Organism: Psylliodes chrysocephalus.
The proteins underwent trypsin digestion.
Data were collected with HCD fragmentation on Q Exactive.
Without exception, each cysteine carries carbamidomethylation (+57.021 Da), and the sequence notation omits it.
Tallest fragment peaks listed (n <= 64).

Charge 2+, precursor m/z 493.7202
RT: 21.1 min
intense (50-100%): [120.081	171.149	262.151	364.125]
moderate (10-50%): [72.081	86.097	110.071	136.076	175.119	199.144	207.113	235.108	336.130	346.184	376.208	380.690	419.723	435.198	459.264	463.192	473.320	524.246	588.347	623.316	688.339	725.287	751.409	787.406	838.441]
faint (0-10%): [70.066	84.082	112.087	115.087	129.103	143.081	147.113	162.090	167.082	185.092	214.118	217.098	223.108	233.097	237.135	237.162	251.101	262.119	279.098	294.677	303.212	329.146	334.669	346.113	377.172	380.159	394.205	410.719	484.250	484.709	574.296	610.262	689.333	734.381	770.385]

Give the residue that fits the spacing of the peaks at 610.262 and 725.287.
The peaks are 115.025 apart, matching aspartate (D) with residue mass 115.027.

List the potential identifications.
(pyro)-QDHVFDSR
Posterior probability: 0.99

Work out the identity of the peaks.
262.15 -> y2, 120.08 -> Imm-F, 364.13 -> b3, 524.25 -> y4, 72.08 -> Imm-V, 175.12 -> y1, 623.32 -> y5, 463.19 -> b4, 435.20 -> a4, 110.07 -> Imm-H, 336.13 -> a3, 725.29 -> b6, 380.69 -> y6++, 484.71 -> precursor-H2O++, 237.14 -> int HV, 346.11 -> b3-H2O, 112.09 -> Imm-R-NH3, 610.26 -> b5
Further peaks fit a co-eluting peptide: VVVNDLGGGR, 2+, precursor 493.28. Ions: 199.14 -> b2, 346.18 -> y4, 459.26 -> y5, 574.30 -> y6, 688.34 -> y7, 787.41 -> y8